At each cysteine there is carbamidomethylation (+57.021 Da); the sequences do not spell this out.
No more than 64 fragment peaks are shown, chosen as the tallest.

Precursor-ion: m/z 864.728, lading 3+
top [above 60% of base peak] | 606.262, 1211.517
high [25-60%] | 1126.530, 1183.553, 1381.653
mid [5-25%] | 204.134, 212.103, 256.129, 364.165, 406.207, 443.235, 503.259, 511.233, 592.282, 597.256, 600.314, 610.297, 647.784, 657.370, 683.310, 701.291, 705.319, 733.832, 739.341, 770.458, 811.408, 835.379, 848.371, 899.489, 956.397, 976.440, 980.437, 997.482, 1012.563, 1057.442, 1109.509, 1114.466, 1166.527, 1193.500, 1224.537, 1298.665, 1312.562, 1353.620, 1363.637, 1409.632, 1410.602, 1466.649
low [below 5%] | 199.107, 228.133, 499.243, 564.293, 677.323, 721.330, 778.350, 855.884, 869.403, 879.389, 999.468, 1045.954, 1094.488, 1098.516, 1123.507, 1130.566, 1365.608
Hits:
#1 KYGGPPPNWEGPTPGTGCEVFCGK (prob. 99%)
Chemical formula: C115H166N30O35S2; Monoisotopic mass: 2591.1573 Da; Cleavages seen: 17 of 23; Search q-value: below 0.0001
Ions assigned:
* 1211.517 = y11
* 606.262 = y11^2+
* 1126.530 = b10
* 1381.653 = b13
* 1183.553 = b11
* 511.233 = y4
* 956.397 = y8
* 811.408 = b8
* 1466.649 = y14
* 1114.466 = y10
* 364.165 = y3
* 997.482 = b9
* 597.256 = y11-H2O^2+
* 256.129 = internal-GPT
* 1057.442 = y9
* 204.134 = y2
* 406.207 = b4
* 1109.509 = b10-NH3
* 1193.500 = y11-H2O
* 610.297 = y5
* 600.314 = b6
* 1363.637 = b13-H2O
* 705.319 = y13^2+
* 647.784 = y12-H2O^2+
* 592.282 = b11^2+
* 739.341 = y6
* 1312.562 = y12
* 212.103 = internal-PN
* 1166.527 = b11-NH3
* 503.259 = b5
* 199.107 = internal-PT
* 721.330 = y6-H2O
* 499.243 = b9^2+
Likely also present: GNHKGDLFNGQQDGNIEITLPNGR/3 at m/z 865.43, with y4 443.235, y6 657.370, y8 899.489, y12 1298.665

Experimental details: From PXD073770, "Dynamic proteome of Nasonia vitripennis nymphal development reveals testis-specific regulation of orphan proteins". The sample under study is from Nasonia vitripennis. enzyme=trypsin. Instrument for these spectra: Q Exactive HF.